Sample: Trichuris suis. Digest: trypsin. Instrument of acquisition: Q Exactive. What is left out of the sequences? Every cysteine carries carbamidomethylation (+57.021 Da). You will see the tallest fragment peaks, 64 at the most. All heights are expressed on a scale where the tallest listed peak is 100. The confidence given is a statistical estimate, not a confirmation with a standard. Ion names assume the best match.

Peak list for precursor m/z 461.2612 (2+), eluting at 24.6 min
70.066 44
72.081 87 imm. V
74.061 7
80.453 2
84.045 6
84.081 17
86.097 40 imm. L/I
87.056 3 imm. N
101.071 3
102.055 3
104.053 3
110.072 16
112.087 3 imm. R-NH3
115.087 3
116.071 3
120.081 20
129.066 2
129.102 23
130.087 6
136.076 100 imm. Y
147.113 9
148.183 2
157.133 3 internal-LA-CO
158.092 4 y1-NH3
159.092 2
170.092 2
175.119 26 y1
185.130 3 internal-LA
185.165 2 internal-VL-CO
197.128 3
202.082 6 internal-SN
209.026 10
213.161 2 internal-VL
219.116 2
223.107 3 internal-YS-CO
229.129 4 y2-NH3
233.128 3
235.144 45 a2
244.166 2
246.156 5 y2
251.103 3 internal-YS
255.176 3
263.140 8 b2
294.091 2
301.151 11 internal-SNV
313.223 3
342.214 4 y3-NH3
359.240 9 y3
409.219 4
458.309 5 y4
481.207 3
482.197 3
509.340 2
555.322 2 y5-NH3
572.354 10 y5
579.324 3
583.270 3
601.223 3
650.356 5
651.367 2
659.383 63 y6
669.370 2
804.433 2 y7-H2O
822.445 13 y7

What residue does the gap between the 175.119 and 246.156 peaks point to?
Observed 71.037, residue mass 71.037, matched to alanine (A).

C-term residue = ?
Arginine, i.e. R.

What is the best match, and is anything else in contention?
VYSNVLAR
Assignment confidence: 99%

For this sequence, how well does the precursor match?
The computed m/z is 461.2613; the error is therefore -0.1 ppm.

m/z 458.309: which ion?
The peak at m/z 458.309 comes from y4, that is, the last 4 residues (VLAR), charge 1+.